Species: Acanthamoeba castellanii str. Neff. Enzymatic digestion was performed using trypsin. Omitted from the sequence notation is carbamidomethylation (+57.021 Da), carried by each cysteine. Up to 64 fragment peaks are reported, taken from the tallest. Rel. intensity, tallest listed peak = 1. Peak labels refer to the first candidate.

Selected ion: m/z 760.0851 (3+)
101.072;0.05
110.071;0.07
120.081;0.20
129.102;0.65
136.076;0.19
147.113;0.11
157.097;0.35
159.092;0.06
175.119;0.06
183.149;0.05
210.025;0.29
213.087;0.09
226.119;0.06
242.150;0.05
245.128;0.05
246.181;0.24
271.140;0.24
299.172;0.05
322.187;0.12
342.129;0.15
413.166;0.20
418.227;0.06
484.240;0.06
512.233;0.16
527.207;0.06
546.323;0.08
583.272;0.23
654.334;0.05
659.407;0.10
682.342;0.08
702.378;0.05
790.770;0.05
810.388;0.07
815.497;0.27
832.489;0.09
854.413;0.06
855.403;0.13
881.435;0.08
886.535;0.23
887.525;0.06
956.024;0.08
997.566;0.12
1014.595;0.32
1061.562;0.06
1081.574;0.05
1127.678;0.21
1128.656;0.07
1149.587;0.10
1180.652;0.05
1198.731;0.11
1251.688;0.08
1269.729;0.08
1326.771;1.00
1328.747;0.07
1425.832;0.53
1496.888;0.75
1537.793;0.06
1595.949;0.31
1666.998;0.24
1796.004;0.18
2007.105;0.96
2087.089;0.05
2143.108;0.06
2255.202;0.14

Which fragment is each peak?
[(147.113, "y1"), (246.181, "y2"), (418.227, "y4"), (546.323, "y5"), (659.407, "y6"), (815.497, "y8"), (886.535, "y9"), (1014.595, "y10"), (1127.678, "y11"), (1326.771, "y14"), (1425.832, "y15"), (1496.888, "y16"), (1595.949, "y17"), (1666.998, "y18"), (1796.004, "y19"), (956.024, "y20(2+)"), (1061.562, "y22(2+)"), (157.097, "b2"), (271.140, "b3"), (997.566, "y10-NH3"), (129.102, "a2"), (213.087, "internal PD"), (242.150, "internal IQ"), (299.172, "internal AVGA"), (342.129, "internal PDE"), (413.166, "internal PDEA"), (512.233, "internal PDEAV"), (583.272, "internal PDEAVA"), (101.072, "Q immonium")]

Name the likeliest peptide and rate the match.
1) GVNPDEAVAVGAAIQAGVLKGDVK - secure, 99%

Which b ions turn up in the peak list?
b2 and b3.

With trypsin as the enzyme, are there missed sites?
1, on the C-terminal side of K20.